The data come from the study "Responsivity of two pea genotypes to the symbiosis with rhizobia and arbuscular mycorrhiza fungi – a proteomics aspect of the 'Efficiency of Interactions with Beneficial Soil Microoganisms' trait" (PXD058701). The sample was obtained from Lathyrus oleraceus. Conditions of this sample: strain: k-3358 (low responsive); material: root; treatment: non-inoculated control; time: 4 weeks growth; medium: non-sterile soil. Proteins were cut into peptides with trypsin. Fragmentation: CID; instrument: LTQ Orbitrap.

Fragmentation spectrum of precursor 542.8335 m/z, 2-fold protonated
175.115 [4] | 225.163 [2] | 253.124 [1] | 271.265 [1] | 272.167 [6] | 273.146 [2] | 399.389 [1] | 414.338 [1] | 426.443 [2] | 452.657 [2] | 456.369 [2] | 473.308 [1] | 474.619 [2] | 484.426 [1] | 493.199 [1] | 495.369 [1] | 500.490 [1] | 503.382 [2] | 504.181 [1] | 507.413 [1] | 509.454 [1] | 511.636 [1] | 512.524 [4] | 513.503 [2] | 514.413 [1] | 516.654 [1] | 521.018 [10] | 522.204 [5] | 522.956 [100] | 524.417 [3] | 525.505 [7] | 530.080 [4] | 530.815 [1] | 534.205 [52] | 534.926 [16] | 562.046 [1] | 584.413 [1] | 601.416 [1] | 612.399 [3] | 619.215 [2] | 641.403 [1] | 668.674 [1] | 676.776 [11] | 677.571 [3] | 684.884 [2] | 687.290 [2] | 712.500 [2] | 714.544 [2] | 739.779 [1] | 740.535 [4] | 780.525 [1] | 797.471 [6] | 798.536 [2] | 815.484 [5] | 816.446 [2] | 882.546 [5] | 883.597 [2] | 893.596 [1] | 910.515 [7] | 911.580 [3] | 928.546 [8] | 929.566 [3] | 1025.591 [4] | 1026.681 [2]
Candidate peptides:
1. RLTIQGAGLR (0.90)
Mods: none
Elemental formula: C46H85N17O13
Calculated mass: 1083.6513 Da
Explained intensity: 11%
Source protein: Enoyl reductase (ER) domain-containing protein (KIW84_015518, A0A9D5BR15)
Neutral mass: 1083.652 Da
Order not shown by the fragments: T3-Q5, G6-G8
Marked peaks:
* 175.115 = y(1)
* 612.399 = b(5)
* 797.471 = b(8)
* 815.484 = y(8)
* 882.546 = a(9)
* 910.515 = b(9)
* 928.546 = y(9)